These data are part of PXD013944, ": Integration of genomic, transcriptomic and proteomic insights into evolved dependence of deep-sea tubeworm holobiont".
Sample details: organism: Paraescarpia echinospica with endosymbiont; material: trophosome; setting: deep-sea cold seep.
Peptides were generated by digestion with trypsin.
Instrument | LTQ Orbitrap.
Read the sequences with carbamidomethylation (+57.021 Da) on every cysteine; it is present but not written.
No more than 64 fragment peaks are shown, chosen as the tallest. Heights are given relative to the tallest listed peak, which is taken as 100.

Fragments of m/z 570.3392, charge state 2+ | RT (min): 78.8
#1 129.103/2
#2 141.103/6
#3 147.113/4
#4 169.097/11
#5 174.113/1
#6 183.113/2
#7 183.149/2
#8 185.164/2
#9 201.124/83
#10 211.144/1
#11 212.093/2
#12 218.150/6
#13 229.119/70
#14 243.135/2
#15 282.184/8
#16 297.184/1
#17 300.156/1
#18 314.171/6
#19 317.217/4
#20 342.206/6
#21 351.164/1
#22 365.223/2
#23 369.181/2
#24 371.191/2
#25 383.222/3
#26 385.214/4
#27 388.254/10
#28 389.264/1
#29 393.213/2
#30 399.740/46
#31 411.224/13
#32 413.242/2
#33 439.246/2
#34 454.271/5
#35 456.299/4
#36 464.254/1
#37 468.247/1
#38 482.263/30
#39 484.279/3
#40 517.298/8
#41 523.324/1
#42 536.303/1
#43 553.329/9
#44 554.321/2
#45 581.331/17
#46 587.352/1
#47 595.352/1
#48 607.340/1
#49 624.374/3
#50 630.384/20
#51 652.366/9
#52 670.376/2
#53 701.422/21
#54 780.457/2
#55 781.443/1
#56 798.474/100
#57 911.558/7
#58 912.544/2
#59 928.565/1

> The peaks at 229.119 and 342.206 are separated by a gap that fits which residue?
The step is 113.087; leucine or isoleucine (L/I) has residue mass 113.084 and matches it.

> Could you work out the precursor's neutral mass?
By the relation M = (m/z − 1.00728) × 2, M is 1138.664 Da.

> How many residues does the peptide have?
The peptide is 11 residues long.

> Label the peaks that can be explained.
147.11 y1 +K; 218.15 y2 +A; 317.22 y3 +V; 388.25 y4 +A; 517.30 y5 +E; 630.38 y6 +L; 701.42 y7 +A; 798.47 y8 +P; 399.74 y8++; 911.56 y9 +L; 229.12 b2 +DL; 342.21 b3 +L; 129.10 y1-H2O; 780.46 y8-H2O; 781.44 y8-NH3; 201.12 a2; 141.10 int PA-CO; 169.10 int PA; 183.15 int LP-CO; 211.14 int LP; 243.14 int LE; 282.18 int LPA; 300.16 int EAV; 314.17 int ALE; 371.19 int EAVA; 411.22 int PALE; 413.24 int LEAV; 482.26 int PALEA; 581.33 int PALEAV

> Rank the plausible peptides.
DLLPALEAVAK
Assignment confidence: 99%

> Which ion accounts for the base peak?
The peak at m/z 798.474 belongs to y8, i.e. the last 8 residues (PALEAVAK), charge 1+.

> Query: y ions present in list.
y1, y2, y3, y4, y5, y6, y7, y8 and y9.